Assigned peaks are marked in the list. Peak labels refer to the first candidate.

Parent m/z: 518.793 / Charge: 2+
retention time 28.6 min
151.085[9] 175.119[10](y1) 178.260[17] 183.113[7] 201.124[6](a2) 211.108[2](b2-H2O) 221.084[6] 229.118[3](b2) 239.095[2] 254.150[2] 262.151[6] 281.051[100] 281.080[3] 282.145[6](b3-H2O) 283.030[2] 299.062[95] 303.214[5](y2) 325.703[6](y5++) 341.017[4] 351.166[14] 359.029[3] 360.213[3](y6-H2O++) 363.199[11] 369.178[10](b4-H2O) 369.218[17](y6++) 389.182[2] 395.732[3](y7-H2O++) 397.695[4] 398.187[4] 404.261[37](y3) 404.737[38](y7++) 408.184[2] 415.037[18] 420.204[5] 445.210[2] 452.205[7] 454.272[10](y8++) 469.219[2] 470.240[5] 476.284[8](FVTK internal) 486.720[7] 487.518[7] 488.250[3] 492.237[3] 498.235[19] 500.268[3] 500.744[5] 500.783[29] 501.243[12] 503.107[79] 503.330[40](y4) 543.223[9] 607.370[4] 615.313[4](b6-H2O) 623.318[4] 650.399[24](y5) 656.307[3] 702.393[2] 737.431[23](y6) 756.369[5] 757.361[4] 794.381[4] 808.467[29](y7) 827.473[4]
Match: EVASFVTKR, probability 0.99
Modifications: none; Chemical formula: C46H77N13O14; Bonds covered: 8 of 8; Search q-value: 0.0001; From protein: Thiamine-triphosphatase (THTPA, Q9BU02); Stretches of unproven order: none

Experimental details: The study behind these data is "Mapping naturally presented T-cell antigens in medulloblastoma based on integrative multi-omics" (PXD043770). Organism(s): Homo sapiens. The peptides were not produced by a protease digestion step. Instrument: Orbitrap Fusion Lumos; fragmentation: CID.